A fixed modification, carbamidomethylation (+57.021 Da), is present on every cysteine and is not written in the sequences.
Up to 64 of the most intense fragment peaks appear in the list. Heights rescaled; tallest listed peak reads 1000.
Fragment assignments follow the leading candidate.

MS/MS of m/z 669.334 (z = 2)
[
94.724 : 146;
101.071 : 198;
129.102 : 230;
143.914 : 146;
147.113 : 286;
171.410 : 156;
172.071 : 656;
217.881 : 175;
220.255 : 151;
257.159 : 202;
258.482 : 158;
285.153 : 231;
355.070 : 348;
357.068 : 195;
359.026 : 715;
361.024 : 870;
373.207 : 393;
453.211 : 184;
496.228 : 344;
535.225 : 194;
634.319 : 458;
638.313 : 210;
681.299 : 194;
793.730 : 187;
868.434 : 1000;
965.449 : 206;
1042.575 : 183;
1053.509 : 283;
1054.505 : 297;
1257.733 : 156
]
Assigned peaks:
y1 147.113
y3 373.207
y6 634.319
y8 868.434
y10 1053.509
b2 172.071
b3 285.153
b10 965.449
y1-H2O 129.102
b5-NH3 453.211
a3 257.159
PHGGF internal 496.228
imm(Q) 101.071
y10 iso1 1054.505
Candidate sequences: {"GNIGQPHGGFPEK": "secure"}
Mods: none; Formula: C59H88N18O18; Share of listed intensity explained: 54%; Cleavages seen: 6 of 12; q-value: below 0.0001

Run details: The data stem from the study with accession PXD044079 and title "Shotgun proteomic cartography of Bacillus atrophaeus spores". The sample under study is from Bacillus atrophaeus ATCC 9372. Conditions of this sample: strain: ATCC 9372; material: spores; extract: SDS-PAGE single band, trypsin digest. The sample was digested using trypsin. Acquisition instrument: Q Exactive HF.